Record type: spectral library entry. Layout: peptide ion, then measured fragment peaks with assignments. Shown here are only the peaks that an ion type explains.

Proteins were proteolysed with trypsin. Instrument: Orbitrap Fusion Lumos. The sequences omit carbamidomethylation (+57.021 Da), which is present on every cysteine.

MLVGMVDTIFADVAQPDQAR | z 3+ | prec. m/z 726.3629
171.113 4 internal-VA
175.118 18 y(1)
187.107 4 internal-VD-CO
197.129 4 internal-TI-H2O
200.102 6 internal-AQ
213.087 5 internal-PD
215.101 5 internal-VD
215.138 5 internal-TI
217.136 33 a(2)
219.112 6 internal-FA
244.093 4 internal-DQ
245.130 22 b(2)
246.155 5 y(2)
286.139 5 internal-ADV
288.136 5 internal-VGM
293.650 5 y(5)(2+)
334.138 15 internal-FAD
341.146 5 internal-QPD
344.200 4 b(3)
348.676 7 y(6)-H2O(2+)
374.214 25 y(3)
401.218 5 b(4)
489.244 8 y(4)
532.261 8 b(5)
569.269 9 y(5)-NH3
586.293 100 y(5)
631.329 6 b(6)
696.340 7 y(6)-H2O
697.327 10 y(6)-NH3
714.351 32 y(6)
746.361 4 b(7)
768.360 4 y(7)-NH3
785.387 58 y(7)
829.398 12 b(8)-H2O
847.407 11 b(8)
884.456 15 y(8)
942.476 13 b(9)-H2O
960.487 12 b(9)
982.464 4 y(9)-NH3
999.482 22 y(9)
1070.521 16 y(10)
1107.557 4 b(10)
1217.587 18 y(11)
Probability correct: 0.99